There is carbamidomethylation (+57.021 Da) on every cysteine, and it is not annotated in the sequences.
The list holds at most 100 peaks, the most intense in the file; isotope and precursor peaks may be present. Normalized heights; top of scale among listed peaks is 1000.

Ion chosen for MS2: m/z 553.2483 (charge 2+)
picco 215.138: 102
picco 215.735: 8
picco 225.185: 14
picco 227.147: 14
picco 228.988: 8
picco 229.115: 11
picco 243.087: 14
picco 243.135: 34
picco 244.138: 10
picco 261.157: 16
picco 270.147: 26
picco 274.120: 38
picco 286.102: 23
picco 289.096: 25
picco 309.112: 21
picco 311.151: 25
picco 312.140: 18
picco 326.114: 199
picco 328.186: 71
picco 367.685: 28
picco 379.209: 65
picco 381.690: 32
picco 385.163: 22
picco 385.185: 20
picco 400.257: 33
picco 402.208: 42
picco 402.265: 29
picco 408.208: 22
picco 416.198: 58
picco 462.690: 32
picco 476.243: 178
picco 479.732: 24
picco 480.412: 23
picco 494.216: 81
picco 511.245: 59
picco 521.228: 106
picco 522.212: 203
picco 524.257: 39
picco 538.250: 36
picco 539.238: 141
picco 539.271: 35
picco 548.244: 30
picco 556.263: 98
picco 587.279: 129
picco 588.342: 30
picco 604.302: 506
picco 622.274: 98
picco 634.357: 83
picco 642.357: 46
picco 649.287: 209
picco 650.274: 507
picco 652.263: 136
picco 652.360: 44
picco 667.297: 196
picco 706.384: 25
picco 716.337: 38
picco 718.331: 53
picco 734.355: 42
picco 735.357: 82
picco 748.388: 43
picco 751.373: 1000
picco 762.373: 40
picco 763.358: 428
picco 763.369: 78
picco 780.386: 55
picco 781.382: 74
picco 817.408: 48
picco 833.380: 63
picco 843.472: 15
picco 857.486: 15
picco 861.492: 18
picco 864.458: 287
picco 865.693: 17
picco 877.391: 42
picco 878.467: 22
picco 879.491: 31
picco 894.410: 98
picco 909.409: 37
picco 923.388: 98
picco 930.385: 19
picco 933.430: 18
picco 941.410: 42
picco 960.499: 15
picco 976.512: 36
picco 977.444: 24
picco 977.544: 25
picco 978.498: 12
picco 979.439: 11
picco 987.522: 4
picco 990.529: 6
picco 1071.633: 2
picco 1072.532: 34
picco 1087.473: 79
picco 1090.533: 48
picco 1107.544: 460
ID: QCIHQLCF
Conf.: 0.98
Modified residues: only the fixed ones | Elemental formula: C47H72N14O13S2 | Precursor mass error: -2.2 ppm | Explained intensity: 32% | Backbone bonds with an ion: 5 of 7 | Precursor neutral mass: 1104.482 Da | Termini: one end was not made by the enzyme | Order not fixed by the main ion series: I3-H4, C7-F8
Fragment ions: 326.11 is y2, 817.41 is y6, 977.44 is y7, 289.10 is b2, 539.24 is b4, 667.30 is b5, 780.39 is b6, 521.23 is b4-H2O, 522.21 is b4-NH3, 649.29 is b5-H2O, 650.27 is b5-NH3, 762.37 is b6-H2O, 763.36 is b6-NH3, 381.69 is b6-H2O++, 923.39 is b7-NH3, 511.25 is a4, 379.21 is int IHQ

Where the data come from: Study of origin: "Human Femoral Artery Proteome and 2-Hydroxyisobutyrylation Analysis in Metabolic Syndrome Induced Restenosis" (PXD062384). The specimen is from Homo sapiens. The study examines how metabolic syndrome relates to restenosis after stenting in peripheral arterial disease, profiling the proteome and lysine 2-hydroxyisobutyrylation (Khib) in human femoral artery tissue. Whole-proteome and Khib-modified peptide analyses were performed on restenotic vessels from patients with and without metabolic syndrome. Protease for the digest: trypsin. The experiment used timsTOF Pro as its mass spectrometer. Charge deconvolution was applied to those fragments whose charge was readable.